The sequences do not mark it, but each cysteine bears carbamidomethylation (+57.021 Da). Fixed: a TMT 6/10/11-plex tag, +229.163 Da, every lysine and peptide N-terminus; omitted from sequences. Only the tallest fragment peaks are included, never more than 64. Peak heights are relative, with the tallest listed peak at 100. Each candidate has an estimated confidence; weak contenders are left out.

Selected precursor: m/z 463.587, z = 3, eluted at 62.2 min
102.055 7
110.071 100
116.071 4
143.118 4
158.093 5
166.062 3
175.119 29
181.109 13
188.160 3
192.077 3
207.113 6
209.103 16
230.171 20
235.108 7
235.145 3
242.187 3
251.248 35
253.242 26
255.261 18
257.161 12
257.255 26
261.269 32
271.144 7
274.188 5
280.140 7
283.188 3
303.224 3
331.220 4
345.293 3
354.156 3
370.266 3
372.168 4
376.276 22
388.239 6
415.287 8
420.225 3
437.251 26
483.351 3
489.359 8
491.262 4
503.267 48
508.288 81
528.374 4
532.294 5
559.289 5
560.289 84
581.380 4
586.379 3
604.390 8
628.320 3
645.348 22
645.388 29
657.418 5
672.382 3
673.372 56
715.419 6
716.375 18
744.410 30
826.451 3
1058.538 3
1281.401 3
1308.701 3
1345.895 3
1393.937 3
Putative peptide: TGDGLAHAYVR (confidence 99%)
Formula: C58[13C]4H98N17[15N]O18
Identified fragments:
Imm-H	110.071
y1-NH3	158.093
y1	175.119
internal-AH-CO	181.109
internal-AY-CO	207.113
internal-AH	209.103
intact tag	230.171
internal-AY	235.108
y2-NH3	257.161
y2	274.188
internal-AHA	280.140
a1	303.224
b1	331.220
internal-HAY	372.168
b2	388.239
y3-NH3	420.225
y3	437.251
y4-NH3	491.262
b3	503.267
y4	508.288
a4	532.294
b4	560.289
y5-NH3	628.320
y5	645.348
b5	673.372
b6	744.410
y10	1058.538

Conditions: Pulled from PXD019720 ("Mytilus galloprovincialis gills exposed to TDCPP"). In terms of species, the sample is from Mytilus galloprovincialis. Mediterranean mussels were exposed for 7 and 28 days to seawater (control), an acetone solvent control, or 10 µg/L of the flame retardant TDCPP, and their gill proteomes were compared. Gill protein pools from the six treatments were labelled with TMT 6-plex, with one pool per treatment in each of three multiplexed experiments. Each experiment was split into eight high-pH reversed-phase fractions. Recorded for this sample: run type: fraction series; material: gills; mixed conditions: control, solvent control (acetone) and TDCPP 10 µg/L at 7 and 28 days; extract: high pH reversed-phase peptide fraction; fraction: fraction 3. For digestion, trypsin was used. Spectra were acquired on LTQ Orbitrap Elite.